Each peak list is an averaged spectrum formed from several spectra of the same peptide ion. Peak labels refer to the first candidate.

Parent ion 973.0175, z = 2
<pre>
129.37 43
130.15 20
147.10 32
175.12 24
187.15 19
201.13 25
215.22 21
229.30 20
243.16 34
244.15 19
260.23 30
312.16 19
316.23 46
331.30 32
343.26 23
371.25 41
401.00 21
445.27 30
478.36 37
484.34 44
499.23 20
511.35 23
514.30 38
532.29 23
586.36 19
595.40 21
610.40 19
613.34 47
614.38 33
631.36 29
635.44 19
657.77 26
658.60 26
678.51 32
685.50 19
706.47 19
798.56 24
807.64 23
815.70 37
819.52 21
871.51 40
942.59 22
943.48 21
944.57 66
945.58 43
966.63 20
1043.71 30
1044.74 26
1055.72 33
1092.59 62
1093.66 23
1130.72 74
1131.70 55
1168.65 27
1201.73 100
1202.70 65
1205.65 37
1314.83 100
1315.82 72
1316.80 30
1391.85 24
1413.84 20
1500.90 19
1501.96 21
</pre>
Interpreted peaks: 147.10 y1; 260.23 y2; 331.30 y3; 478.36 y4; 678.51 y6; 807.64 y7; 944.57 y8; 1043.71 y9; 1130.72 y10; 1201.73 y11; 1314.83 y12; 1413.84 y13; 1500.90 y14; 815.70 y15 2+; 316.23 b3; 445.27 b4; 532.29 b5; 631.36 b6; 514.30 b5-H2O; 613.34 b6-H2O; 175.12 a2; 945.58 y8 isotope; 1131.70 y10 isotope; 1202.70 y11 isotope; 1315.82 y12 isotope; 1501.96 y14 isotope
ID: SDLESVLASVHETVFAIK (confidence 99%)
Molecular formula: C87H141N21O29 | Monoisotopic mass: 1944.0204 Da | Matched intensity: 53%

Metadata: The sample was prepared from Zea mays. The data were collected using HCD fragmentation. Expect fragment mass errors of up to 0.5 m/z.